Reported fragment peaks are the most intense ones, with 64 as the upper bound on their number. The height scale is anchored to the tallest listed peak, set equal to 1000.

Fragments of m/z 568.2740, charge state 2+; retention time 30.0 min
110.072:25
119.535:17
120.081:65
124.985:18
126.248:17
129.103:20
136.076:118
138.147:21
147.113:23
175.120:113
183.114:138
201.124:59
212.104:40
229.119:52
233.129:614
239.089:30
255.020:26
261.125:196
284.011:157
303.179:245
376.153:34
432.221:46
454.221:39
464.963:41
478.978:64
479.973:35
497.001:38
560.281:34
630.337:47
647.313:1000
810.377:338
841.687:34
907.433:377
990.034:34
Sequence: LDPYSQEQR - secure
Chemical formula: C48H74N14O18
Calculated mass: 1134.5306 Da
Precursor error: +2.5 ppm
From protein: Engulfment and cell motility protein 3 (ELMO3, Q96BJ8)
Protein positions: 301-309
Stretches of unproven order: L1-D2
Fragment matches:
136.076 imm(Y)
175.120 y1
201.124 a2
229.119 b2
233.129 internal PY-CO
261.125 internal PY
303.179 y2
376.153 internal DPY
432.221 y3
454.221 y7++
560.281 y4
647.313 y5
810.377 y6
907.433 y7

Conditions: Biological source: Homo sapiens. Acquired with HCD fragmentation.